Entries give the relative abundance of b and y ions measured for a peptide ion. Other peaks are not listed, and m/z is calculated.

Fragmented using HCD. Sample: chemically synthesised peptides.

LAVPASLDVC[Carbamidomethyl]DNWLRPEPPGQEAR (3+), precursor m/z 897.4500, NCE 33
175.119 11 y1
185.128 100 b2
246.156 26 y2
252.132 1 y4++
284.197 11 b3
375.199 1 y3
377.696 3 y7++
381.250 2 b4
452.287 1 b5
490.743 1 y9++
503.257 1 y4
539.319 1 b6
560.279 2 y5
568.794 6 y10++
625.336 4 y11++
657.331 2 y6
718.376 5 y12++
754.384 46 y7
775.397 48 y13++
832.911 9 y14++
883.427 1 y8
912.926 29 y15++
962.460 42 y16++
980.480 14 y9
1019.974 40 y17++
1076.516 17 y18++
1120.032 44 y19++
1136.581 1 y10
1155.550 28 y20++
1204.077 72 y21++
1253.611 3 y22++
1289.129 1 y23++
1549.787 1 y13

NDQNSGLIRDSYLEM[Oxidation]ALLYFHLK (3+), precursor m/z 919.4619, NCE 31
147.113 25 y1
358.136 22 b3
397.256 73 y3
544.324 53 y4
707.388 91 y5
820.472 100 y6
933.556 70 y7
1004.593 53 y8
1014.535 23 y16++
1099.588 46 y18++
1143.104 21 y19++
1151.628 23 y9
1200.125 85 y20++
1264.154 22 y21++
1280.671 19 y10
1363.624 25 b12

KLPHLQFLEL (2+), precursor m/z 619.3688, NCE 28
132.102 18 y1
242.186 20 b2
261.145 17 y2
295.195 1 b5++
339.239 1 b3
359.224 9 b6++
374.229 6 y3
432.758 38 b7++
476.298 7 b4
489.300 60 b8++
521.297 5 y4
553.821 100 b9++
589.382 10 b5
649.356 4 y5
717.441 13 b6
762.440 2 y6
864.509 21 b7
899.499 3 y7
977.593 37 b8
996.551 24 y8
1106.636 15 b9
1109.635 2 y9

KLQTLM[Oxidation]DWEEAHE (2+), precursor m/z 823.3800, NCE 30
148.060 9 y1
242.186 15 b2
285.119 100 y2
356.156 40 y3
370.245 19 b3
471.293 7 b4
485.199 23 y4
584.377 12 b5
614.242 12 y5
645.805 5 b10++
681.324 3 b11++
702.790 6 y11++
731.412 7 b6
749.853 27 b12++
800.321 28 y6
846.439 15 b7
915.348 15 y7
1032.518 7 b8
1062.383 16 y8
1161.561 8 b9
1175.467 8 y9
1276.515 13 y10
1290.604 7 b10
1361.641 18 b11
1404.574 5 y11
1517.658 4 y12